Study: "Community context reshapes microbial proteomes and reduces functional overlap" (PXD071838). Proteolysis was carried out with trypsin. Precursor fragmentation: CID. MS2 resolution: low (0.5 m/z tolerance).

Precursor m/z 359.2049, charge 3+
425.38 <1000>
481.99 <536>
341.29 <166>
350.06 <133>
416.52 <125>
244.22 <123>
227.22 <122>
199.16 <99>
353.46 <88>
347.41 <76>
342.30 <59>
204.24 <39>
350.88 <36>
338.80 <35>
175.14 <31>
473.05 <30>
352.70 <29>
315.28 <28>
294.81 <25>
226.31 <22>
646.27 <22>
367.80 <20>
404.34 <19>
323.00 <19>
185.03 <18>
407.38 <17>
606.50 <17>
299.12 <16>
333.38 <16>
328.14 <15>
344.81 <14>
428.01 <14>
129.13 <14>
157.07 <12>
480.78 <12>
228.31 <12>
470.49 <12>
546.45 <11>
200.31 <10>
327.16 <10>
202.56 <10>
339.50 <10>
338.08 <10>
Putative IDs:
#1 ILDKTTAEGK, 99%
Monoisotopic mass: 1074.5921 Da
Mass error: +0.7 ppm
Protein: Alanine--tRNA ligase (alaS, A0A1M5ZIY5)
Residues whose order the peaks leave open: K4-E8, G9-K10
What each peak is: 204.24 (y2+ +GK); 367.80 (y7++); 425.38 (y8++ +D); 481.99 (y9++ +L); 227.22 (b2+ +IL); 315.28 (y3-H2O+); 244.22 (y5-H2O++); 294.81 (y6-H2O++); 416.52 (y8-H2O++); 199.16 (a2+); 353.46 (p-H2O+++)